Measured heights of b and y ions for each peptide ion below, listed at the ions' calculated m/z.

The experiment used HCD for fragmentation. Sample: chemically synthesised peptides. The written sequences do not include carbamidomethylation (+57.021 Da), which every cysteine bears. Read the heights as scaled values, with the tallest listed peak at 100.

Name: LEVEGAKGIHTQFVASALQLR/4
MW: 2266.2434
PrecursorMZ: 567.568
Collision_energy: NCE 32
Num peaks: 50
175.119 22 y1
208.634 2 y3 2+
243.134 54 b2
265.176 15 y4 2+
288.203 28 y2
300.695 2 y5 2+
342.202 11 b3
344.211 5 y6 2+
379.730 1 y7 2+
416.262 100 y3
421.895 16 b12 3+
470.917 8 b13 3+
471.245 13 b4
495.284 3 y13 3+
503.940 1 b14 3+
517.785 6 b10 2+
528.266 2 b5
529.346 88 y4
568.309 9 b11 2+
580.309 1 b17 3+
599.304 5 b6
599.676 1 y17 3+
600.383 46 y5
617.351 1 y11 2+
632.338 56 b12 2+
642.690 2 y18 3+
675.713 6 y19 3+
685.881 1 y12 2+
687.415 76 y6
698.385 1 b20 3+
705.872 96 b13 2+
718.727 7 y20 3+
727.398 3 b7
742.423 5 y13 2+
755.407 38 b14 2+
758.452 66 y7
770.933 1 y14 2+
784.420 3 b8
790.925 24 b15 2+
834.441 10 b16 2+
857.520 7 y8
869.960 5 b17 2+
897.504 4 b9
899.010 3 y17 2+
963.531 2 y18 2+
1004.589 7 y9
1034.563 5 b10
1132.647 1 y10
1135.611 2 b11
1263.669 1 b12

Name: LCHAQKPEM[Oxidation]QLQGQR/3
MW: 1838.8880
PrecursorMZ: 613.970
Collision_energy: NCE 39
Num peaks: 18
175.119 90 y1
274.122 13 b2
303.178 9 y2
360.199 71 y3
411.181 44 b3
482.218 21 b4
488.258 100 y4
551.769 26 y9 2+
601.342 96 y5
610.277 26 b5
615.817 16 y10 2+
715.364 12 y12 2+
729.400 62 y6
783.894 7 y13 2+
876.436 14 y7
1005.478 13 y8
1102.531 51 y9
1358.685 7 y11

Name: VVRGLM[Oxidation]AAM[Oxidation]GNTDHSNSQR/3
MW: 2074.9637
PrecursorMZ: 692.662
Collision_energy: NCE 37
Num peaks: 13
175.119 26 y1
336.697 13 b6 2+
364.675 20 y6 2+
504.252 17 y4
591.284 89 y5
728.343 100 y6
743.423 17 b7
814.460 24 b8
843.370 23 y7
944.418 26 y8
1058.461 14 y9
1115.482 20 y10
1348.635 12 b13

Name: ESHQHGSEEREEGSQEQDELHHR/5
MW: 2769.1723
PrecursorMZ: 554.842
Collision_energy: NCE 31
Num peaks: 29
175.119 52 y1
217.082 9 b2
225.122 46 y3 2+
281.664 44 y4 2+
310.133 12 b5 2+
312.178 68 y2
338.644 6 b6 2+
346.185 38 y5 2+
403.699 19 y6 2+
449.237 100 y3
467.728 27 y7 2+
482.199 8 b4
532.249 32 y8 2+
562.321 40 y4
612.917 9 b16 3+
626.949 27 y15 3+
639.795 60 y10 2+
668.305 14 y11 2+
669.963 15 y16 3+
691.363 25 y5
698.974 27 y17 3+
717.981 73 y18 3+
746.806 14 b13 2+
763.667 14 y19 3+
790.322 22 b14 2+
797.348 8 y13 2+
806.390 47 y6
854.351 14 b15 2+
934.449 10 y7